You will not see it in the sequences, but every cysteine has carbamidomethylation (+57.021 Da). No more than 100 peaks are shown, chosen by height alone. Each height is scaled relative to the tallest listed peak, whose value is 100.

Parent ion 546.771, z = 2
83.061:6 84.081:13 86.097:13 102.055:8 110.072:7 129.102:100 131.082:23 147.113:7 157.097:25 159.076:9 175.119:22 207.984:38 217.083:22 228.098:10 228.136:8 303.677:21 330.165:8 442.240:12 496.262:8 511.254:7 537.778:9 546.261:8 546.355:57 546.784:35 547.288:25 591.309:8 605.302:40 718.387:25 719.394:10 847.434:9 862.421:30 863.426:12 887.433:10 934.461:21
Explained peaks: y1 147.11, y4 442.24, y5 605.30, y6 718.39, y7 847.43, y8 934.46, y9++ 511.25, b2 159.08, y1-H2O 129.10, b3-H2O 228.10, a2 131.08, internal SEI 330.17, K-NH3 immonium 84.08, L/I immonium 86.10, E immonium 102.06, H immonium 110.07, y6 13C 719.39
Call: ASSEIYGHTK (high, 99%)
Formula: C47H73N13O17
Share of listed intensity explained: 49%
Bonds covered: 7 of 9
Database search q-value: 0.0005
Order taken from the database: G7-T9

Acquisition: The sample analysed here came from Burkholderia sp. H5.7(2011). Experimental condition: strain: SRS-46; genome: SAMN08567954; material: cells; treatment: uranyl nitrate; dose: 1000 µM uranium; time: 1 day; medium: 4 M medium with 0.04% yeast extract. The peptides result from digestion with trypsin. Mass spectrometer: Q Exactive.